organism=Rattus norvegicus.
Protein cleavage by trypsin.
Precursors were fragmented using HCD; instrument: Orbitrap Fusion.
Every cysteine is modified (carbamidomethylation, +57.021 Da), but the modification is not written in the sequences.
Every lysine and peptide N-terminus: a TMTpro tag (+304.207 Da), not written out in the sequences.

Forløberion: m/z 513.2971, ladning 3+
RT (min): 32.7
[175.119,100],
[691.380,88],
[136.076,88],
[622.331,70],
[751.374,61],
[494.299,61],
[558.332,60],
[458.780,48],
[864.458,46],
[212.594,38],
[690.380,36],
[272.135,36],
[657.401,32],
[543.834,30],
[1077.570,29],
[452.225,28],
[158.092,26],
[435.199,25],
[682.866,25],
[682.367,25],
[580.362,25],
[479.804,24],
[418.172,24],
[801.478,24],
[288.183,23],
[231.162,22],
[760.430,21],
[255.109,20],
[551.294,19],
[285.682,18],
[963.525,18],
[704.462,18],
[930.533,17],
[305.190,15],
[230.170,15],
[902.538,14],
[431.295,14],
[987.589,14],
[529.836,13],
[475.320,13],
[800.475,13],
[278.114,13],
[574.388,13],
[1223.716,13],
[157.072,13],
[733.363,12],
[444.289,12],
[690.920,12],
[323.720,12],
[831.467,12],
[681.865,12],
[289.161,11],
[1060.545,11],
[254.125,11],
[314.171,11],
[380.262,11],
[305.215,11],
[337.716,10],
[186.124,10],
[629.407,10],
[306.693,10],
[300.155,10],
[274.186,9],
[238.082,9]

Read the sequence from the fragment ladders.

Since the precursor at m/z 513.2971 has charge 3+, its neutral mass is 1536.869 Da.

Series: y; read from: C-terminus; start: water plus a proton (19.018):
y1 175.119: +156.101 = R
y2 289.161: +114.042 = N
y3 452.225: +163.064 = Y
y4 551.294: +99.069 = V
y5 622.331: +71.037 = A
y6 751.374: +129.043 = E
y7 864.458: +113.084 = L/I
y8 963.525: +99.067 = V
y9 1077.570: +114.045 = N
Step from the last y ion to MH+: 460.31 = R with the terminal +304.21

We match the spectrum to RNVIEAVYNR, calculated mass 1536.870 Da. The masses do not tell L from I, so that choice is not read from the ladders.

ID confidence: 99%
Fragment ions: 136.076 [Imm-Y]; 158.092 [y1-NH3]; 175.119 [y1]; 231.162 [b1²⁺]; 272.135 [y2-NH3]; 278.114 [internal-YN]; 288.183 [b2²⁺]; 289.161 [y2]; 300.155 [internal-EAV]; 305.215 [whole tag]; 314.171 [internal-IEA]; 337.716 [b3²⁺]; 435.199 [y3-NH3]; 452.225 [y3]; 458.780 [b5²⁺]; 494.299 [b6²⁺]; 543.834 [b7²⁺]; 551.294 [y4]; 558.332 [b2-NH3]; 622.331 [y5]; 657.401 [b3-NH3]; 733.363 [y6-H2O]; 751.374 [y6]; 864.458 [y7]; 963.525 [y8]; 987.589 [b6]; 1060.545 [y9-NH3]; 1077.570 [y9]